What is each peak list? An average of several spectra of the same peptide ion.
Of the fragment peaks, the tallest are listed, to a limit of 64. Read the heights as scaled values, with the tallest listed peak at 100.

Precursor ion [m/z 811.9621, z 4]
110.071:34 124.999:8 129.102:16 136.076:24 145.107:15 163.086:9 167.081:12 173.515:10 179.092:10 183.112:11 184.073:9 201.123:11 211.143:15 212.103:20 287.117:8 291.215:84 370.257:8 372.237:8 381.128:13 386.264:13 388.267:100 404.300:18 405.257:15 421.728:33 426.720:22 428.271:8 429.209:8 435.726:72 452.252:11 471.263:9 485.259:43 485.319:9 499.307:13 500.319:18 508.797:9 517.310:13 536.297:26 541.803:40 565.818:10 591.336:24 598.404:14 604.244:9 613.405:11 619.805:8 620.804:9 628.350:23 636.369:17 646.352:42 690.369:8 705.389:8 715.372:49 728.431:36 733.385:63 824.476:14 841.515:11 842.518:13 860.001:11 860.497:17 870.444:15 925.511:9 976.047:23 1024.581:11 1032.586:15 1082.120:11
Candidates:
* (itraq4)-IGTTESHVLVITMC(cam)ILRGLK(itraq4)GAGVFQR, 90%
Chemical formula: C138[13C]6H246N40[15N]2O38S2; Backbone bonds with an ion: 9 of 26; Residues the ladder does not order: I1-T4, T12-M13, C14-R27
Fragment annotation: y14++ at 860.001 | y16++ at 976.047 | y17++ at 1032.586 | y18++ at 1082.120 | b4 at 517.310 | b5 at 646.352 | b6 at 733.385 | b7 at 870.444 | b7++ at 435.726 | b8++ at 485.259 | b9++ at 541.803 | b10++ at 591.336 | b6-H2O at 715.372 | b7-H2O++ at 426.720 | a3 at 388.267 | a6 at 705.389 | immonium H at 110.071 | whole tag at 145.107 | y14++ M+1 at 860.497

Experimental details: The sample material stems from Plasmodium falciparum. Peptide fragmentation: HCD.